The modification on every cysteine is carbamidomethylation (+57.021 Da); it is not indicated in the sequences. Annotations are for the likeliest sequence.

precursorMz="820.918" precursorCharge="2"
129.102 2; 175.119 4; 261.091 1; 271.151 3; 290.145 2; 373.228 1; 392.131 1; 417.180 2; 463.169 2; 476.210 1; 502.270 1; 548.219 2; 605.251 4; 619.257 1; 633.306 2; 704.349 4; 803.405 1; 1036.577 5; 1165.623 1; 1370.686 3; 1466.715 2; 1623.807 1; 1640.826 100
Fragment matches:
175.119,y1
290.145,y2
476.210,y4
605.251,y5
1370.686,y12
271.151,b3
1036.577,b10
1165.623,b11
1466.715,b14
1640.826,p
Candidate: GGRPVIEVIDEGEDR (0.90)
PTMs: none
Molecular formula: C68H113N21O26
Intensity explained: 85%
Backbone bonds with an ion: 5 of 14
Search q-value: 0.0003
From protein: Gelsolin-like domain-containing protein (NEMVEDRAFT_v1g177729, A7RGU9)
Position in protein: 233-247
Protein's organism: Nematostella vectensis
Precursor neutral mass: 1639.821 Da

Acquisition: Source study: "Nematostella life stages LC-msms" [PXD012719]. Biological source: Nematostella vectensis. The digesting enzyme was trypsin. Data were collected on Q Exactive. These are deconvoluted peaks, so an ion of higher charge, the precursor included, can appear at its 1+ m/z.